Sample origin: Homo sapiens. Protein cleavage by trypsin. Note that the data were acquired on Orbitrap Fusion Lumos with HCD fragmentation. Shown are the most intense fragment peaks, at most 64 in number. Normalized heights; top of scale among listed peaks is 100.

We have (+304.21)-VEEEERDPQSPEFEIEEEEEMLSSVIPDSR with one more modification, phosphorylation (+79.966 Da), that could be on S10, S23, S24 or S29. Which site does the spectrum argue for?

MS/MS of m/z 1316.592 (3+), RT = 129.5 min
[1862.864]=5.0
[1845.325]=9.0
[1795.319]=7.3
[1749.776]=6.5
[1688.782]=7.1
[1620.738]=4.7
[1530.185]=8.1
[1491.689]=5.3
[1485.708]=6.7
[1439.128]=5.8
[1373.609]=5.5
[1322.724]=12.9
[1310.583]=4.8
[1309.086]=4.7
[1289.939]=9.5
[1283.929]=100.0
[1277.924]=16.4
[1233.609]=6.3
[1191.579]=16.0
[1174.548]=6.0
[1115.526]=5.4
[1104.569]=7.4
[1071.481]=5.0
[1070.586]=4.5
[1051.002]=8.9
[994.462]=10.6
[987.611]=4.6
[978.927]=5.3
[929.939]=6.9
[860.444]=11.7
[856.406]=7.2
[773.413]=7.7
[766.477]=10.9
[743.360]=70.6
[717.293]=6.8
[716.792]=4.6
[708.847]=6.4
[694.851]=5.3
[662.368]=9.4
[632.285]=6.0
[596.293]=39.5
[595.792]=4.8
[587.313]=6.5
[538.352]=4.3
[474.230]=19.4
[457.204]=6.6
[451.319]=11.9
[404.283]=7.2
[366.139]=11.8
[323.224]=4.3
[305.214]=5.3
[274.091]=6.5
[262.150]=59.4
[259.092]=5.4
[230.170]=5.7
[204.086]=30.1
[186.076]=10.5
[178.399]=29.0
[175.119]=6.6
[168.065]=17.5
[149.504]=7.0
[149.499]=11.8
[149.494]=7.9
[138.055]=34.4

When tested against y8 at 860.444, y10 at 1104.569 and y15 at 1749.776, the placement at S10 holds and the placement at S23 does not. Placement on S10 fits y8 at 860.444, y10 at 1104.569 and y15 at 1749.776; placement on S24 does not. Putting the modification on S10 matches y2 at 262.150, y4 at 474.230 and y8 at 860.444; putting it on S29 does not. Localized to S10: (+304.21)-VEEEERDPQS(+79.97)PEFEIEEEEEMLSSVIPDSR.

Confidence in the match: very high, 99%
Fragment ions: y1 (175.119), y2 (262.150), y4 (474.230), y5 (587.313), y7 (773.413), y8 (860.444), y10 (1104.569), y11 (1233.609), y13 (1491.689), y14 (1620.738), y15 (1749.776), y16 (1862.864), b1 (404.283), b3 (662.368), b7 (1191.579), b7++ (596.293), b9++ (708.847), b13++ (978.927), y4-NH3 (457.204), y26-H3PO4++ (1530.185), b7-NH3 (1174.548), b10-H3PO4 (1485.708), b10-H3PO4++ (743.360), b12-H3PO4++ (856.406), b13-H3PO4++ (929.939), b14-H3PO4++ (994.462), b15-H3PO4++ (1051.002), b16-H3PO4++ (1115.526), b19-H3PO4++ (1309.086), b20-H3PO4++ (1373.609), b21-H3PO4++ (1439.128), b26-H3PO4++ (1688.782), precursor-H3PO4+++ (1283.929), precursor-H2O+++ (1310.583), int EE (259.092), cleaved tag (305.214)